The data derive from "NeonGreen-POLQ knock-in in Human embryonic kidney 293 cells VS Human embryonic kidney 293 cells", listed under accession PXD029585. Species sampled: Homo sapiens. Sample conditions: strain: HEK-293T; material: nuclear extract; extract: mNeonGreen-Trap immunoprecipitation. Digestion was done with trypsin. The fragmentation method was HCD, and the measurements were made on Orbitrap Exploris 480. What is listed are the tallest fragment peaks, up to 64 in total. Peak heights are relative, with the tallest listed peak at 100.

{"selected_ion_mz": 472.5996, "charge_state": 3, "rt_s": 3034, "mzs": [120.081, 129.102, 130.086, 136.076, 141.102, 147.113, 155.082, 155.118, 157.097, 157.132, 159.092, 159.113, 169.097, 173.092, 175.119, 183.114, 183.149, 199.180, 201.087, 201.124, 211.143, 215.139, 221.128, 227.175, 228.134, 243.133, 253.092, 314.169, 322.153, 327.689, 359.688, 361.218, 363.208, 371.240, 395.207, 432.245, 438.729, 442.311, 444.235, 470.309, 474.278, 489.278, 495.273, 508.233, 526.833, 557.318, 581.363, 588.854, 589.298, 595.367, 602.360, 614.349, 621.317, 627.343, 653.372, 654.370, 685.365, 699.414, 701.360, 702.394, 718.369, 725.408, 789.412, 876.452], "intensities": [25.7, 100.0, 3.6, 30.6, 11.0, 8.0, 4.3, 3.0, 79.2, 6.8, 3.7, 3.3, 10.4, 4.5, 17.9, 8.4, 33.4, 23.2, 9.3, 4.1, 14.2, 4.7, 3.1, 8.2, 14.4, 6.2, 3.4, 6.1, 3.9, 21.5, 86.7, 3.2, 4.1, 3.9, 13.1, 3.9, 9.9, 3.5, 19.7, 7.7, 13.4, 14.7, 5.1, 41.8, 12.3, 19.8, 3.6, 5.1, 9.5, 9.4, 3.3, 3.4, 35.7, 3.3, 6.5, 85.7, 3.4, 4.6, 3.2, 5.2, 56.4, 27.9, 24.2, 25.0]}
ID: LLEAISSLDGKNR (probable)
Mods: none | Mass error: -0.7 ppm | Matched intensity: 14% | Protein match: U3 small nucleolar RNA-associated protein 14 homolog A (UTP14A, Q9BVJ6) | Location: 46-58 | Species: Homo sapiens | Stretches of unproven order: E3-A4, G10-N12
Labelled peaks: 175.119 -> y1 | 474.278 -> y4 | 589.298 -> y5 | 702.394 -> y6 | 789.412 -> y7 | 876.452 -> y8 | 438.729 -> y8++ | 495.273 -> y9++ | 227.175 -> b2 | 685.365 -> y6-NH3 | 199.180 -> a2